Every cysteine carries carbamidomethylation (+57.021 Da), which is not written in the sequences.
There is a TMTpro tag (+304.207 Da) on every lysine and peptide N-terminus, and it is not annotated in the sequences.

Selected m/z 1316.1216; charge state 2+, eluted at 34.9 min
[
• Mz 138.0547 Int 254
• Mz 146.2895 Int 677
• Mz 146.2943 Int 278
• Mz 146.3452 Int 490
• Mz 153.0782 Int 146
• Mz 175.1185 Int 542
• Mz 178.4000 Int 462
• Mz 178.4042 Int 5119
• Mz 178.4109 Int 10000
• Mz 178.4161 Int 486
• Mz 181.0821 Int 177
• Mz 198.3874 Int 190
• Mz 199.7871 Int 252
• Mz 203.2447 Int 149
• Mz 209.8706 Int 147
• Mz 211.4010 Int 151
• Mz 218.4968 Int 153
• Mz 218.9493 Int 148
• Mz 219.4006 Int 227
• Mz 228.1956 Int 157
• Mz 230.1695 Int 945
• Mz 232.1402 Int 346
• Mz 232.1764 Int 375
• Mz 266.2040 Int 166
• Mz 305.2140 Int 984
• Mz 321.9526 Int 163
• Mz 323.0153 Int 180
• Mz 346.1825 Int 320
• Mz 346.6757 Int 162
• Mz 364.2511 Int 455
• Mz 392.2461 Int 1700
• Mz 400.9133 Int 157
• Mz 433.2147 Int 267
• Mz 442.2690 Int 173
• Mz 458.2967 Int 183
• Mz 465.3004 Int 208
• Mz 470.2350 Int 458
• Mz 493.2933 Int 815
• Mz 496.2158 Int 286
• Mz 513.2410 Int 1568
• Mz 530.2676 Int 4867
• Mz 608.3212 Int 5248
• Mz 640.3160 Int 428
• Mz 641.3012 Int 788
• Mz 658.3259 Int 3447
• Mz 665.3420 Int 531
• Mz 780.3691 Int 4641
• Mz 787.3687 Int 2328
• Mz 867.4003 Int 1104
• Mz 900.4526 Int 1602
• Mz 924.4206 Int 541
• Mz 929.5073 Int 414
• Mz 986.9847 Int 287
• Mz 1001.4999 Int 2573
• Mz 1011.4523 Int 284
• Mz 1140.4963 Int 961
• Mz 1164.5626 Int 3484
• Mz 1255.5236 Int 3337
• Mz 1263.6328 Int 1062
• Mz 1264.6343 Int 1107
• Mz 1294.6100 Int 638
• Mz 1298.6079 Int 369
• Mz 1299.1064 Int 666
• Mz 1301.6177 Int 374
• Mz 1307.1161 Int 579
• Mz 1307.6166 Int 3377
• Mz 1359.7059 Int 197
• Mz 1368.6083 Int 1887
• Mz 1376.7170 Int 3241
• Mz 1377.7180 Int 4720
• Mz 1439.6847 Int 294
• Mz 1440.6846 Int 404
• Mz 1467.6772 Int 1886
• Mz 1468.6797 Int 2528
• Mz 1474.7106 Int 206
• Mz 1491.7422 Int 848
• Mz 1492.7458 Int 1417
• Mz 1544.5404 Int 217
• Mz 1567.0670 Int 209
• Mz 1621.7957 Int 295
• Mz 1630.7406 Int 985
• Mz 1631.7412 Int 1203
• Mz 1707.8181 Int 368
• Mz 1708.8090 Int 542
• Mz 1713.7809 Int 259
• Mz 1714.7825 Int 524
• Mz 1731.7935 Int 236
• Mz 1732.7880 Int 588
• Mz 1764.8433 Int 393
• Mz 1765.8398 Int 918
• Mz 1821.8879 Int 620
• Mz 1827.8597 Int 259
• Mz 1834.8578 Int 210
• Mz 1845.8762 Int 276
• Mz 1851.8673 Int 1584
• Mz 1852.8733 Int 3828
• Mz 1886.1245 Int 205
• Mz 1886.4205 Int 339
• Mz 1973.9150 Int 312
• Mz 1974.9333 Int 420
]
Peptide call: STDGDSGSEDLVYTIEQPSNGR
Chance of being right: 0.99
Modifications: only the fixed ones
Molecular formula: C102[13C]7H172N28[15N]2O45
Calculated monoisotopic mass: 2630.2268 Da
Precursor error: +0.7 ppm
Explained intensity: 69%
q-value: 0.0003
Species: Homo sapiens
Neutral mass: 2630.229 Da
Explained peaks: 175.1185 -> y1, 232.1402 -> y2, 305.2140 -> cleaved tag, 346.1825 -> y3, 364.2511 -> a1, 392.2461 -> b1, 433.2147 -> y4, 465.3004 -> a2, 493.2933 -> b2, 513.2410 -> y5-NH3, 530.2676 -> y5, 608.3212 -> b3, 640.3160 -> y6-H2O, 641.3012 -> y6-NH3, 658.3259 -> y6, 665.3420 -> b4, 780.3691 -> b5, 787.3687 -> y7, 867.4003 -> b6, 900.4526 -> y8, 924.4206 -> b7, 1001.4999 -> y9, 1011.4523 -> b8, 1140.4963 -> b9, 1164.5626 -> y10, 1255.5236 -> b10, 1263.6328 -> y11, 1264.6343 -> y11 M+1, 1307.1161 -> precursor-H2O^2, 1307.6166 -> precursor-NH3^2, 1368.6083 -> b11, 1376.7170 -> y12, 1377.7180 -> y12 M+1, 1439.6847 -> a12, 1440.6846 -> a12 M+1, 1467.6772 -> b12, 1468.6797 -> b12 M+1, 1474.7106 -> y13-NH3, 1491.7422 -> y13, 1492.7458 -> y13 M+1, 1630.7406 -> b13, 1631.7412 -> b13 M+1, 1707.8181 -> y15, 1708.8090 -> y15 M+1, 1713.7809 -> b14-H2O, 1714.7825 -> b14-H2O M+1, 1731.7935 -> b14, 1764.8433 -> y16, 1834.8578 -> y17-NH3, 1851.8673 -> y17, 1973.9150 -> b16, 1974.9333 -> b16 M+1

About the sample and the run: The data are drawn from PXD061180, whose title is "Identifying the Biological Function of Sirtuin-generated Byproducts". Sample organism: Homo sapiens. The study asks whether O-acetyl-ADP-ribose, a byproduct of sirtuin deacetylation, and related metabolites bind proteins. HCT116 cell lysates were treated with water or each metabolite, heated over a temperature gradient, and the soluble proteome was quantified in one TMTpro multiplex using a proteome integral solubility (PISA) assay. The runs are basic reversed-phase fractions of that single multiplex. Cleaved with trypsin. Instrument: Orbitrap Fusion Lumos (fragmentation by HCD).